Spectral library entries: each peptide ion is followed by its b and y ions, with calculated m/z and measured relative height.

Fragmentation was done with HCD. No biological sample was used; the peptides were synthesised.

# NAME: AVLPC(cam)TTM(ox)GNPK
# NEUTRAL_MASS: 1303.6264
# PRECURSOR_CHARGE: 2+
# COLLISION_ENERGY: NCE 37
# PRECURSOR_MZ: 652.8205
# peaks
147.1128 -> 6 y1
171.1128 -> 100 b2
244.1656 -> 37 y2
284.1969 -> 7 b3
358.2085 -> 6 y3
415.2299 -> 14 y4
462.6993 -> 5 y8++
511.2257 -> 65 y9++
562.2654 -> 8 y5
567.7678 -> 3 y10++
663.3130 -> 13 y6
764.3607 -> 33 y7
924.3914 -> 35 y8
1021.4442 -> 41 y9
1134.5282 -> 2 y10

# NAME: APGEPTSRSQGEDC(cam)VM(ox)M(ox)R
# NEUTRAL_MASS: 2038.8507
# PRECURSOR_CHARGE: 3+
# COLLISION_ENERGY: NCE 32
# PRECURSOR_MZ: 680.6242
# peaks
169.0972 -> 20 b2
175.1190 -> 3 y1
226.1186 -> 15 b3
284.6327 -> 1 y4++
322.1544 -> 1 y2
355.1612 -> 46 b4
364.6480 -> 1 y5++
398.7010 -> 1 b8++
422.1615 -> 1 y6++
469.1898 -> 3 y3
486.6828 -> 1 y7++
506.2463 -> 1 b10++
515.1935 -> 1 y8++
534.7571 -> 1 b11++
553.2617 -> 1 b6
568.2582 -> 2 y4
599.2784 -> 1 b12++
640.2937 -> 1 b7
700.7894 -> 1 y11++
728.2888 -> 6 y5
736.8072 -> 2 b14++
744.3054 -> 3 y12++
786.3414 -> 1 b15++
794.8293 -> 5 y13++
843.3557 -> 100 y14++
883.4268 -> 1 b9
907.8770 -> 6 y15++
936.3877 -> 35 y16++
972.3583 -> 1 y7
984.9141 -> 3 y17++
1011.4854 -> 1 b10
1029.3798 -> 1 y8
1244.4705 -> 1 y10

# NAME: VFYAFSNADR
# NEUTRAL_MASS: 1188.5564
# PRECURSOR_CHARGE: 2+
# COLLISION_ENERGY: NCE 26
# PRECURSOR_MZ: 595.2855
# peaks
175.1190 -> 7 y1
247.1441 -> 54 b2
290.1459 -> 3 y2
355.1668 -> 3 y6++
361.1830 -> 3 y3
410.2074 -> 20 b3
472.2170 -> 12 y8++
475.2259 -> 8 y4
481.2445 -> 9 b4
545.7513 -> 3 y9++
562.2579 -> 32 y5
628.3130 -> 1 b5
709.3264 -> 58 y6
780.3635 -> 58 y7
943.4268 -> 100 y8
1090.4952 -> 8 y9

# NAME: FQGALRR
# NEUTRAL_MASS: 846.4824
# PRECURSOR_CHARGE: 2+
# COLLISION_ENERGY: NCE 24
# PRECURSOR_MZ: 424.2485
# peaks
175.1190 -> 100 y1
276.1343 -> 43 b2
286.6850 -> 21 y5++
572.3627 -> 48 y5
673.3780 -> 22 b6
700.4213 -> 28 y6

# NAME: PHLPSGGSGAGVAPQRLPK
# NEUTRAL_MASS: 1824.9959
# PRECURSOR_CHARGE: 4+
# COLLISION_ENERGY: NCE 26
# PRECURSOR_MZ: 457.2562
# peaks
147.1128 -> 1 y1
223.1315 -> 2 b4++
235.1190 -> 30 b2
244.1656 -> 9 y2
266.6476 -> 4 b5++
295.1583 -> 2 b6++
303.5274 -> 1 y8+++
321.2083 -> 1 y5++
322.5345 -> 1 y9+++
323.6690 -> 4 b7++
346.2136 -> 4 y10+++
348.2030 -> 17 b3
357.2496 -> 1 y3
365.2207 -> 1 y11+++
367.1850 -> 5 b8++
369.7347 -> 21 y6++
394.2314 -> 6 y12+++
395.6957 -> 6 b9++
405.2532 -> 27 y7++
413.2386 -> 1 y13+++
431.2143 -> 1 b10++
445.2558 -> 1 b4
454.7874 -> 10 y8++
459.7250 -> 1 b11++
483.2982 -> 100 y9++
493.6073 -> 4 y16+++
509.2592 -> 1 b12++
513.3508 -> 1 y4
518.8167 -> 38 y10++
531.3020 -> 1 y17+++
532.2878 -> 6 b5
547.3275 -> 62 y11++
589.3093 -> 9 b6
590.8435 -> 17 y12++
619.3542 -> 9 y13++
641.4093 -> 1 y5
646.3307 -> 19 b7
647.8649 -> 12 y14++
691.3810 -> 5 y15++
733.3628 -> 5 b8
735.3840 -> 1 b16++
738.4621 -> 23 y6
739.9073 -> 1 y16++
790.3842 -> 11 b9
809.4992 -> 8 y7
861.4213 -> 1 b10
908.5676 -> 1 y8
918.4428 -> 1 b11
965.5891 -> 1 y9

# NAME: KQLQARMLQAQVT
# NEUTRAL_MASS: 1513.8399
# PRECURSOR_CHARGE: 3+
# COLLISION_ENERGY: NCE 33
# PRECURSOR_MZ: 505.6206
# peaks
120.0655 -> 100 y1
219.1339 -> 12 y2
257.1608 -> 4 b2
370.2449 -> 2 b3
428.7447 -> 3 b7++
485.2867 -> 17 b8++
549.3160 -> 37 b9++
584.8346 -> 36 b10++
648.8639 -> 31 b11++
698.3981 -> 2 b12++
969.5662 -> 4 b8
1168.6619 -> 6 b10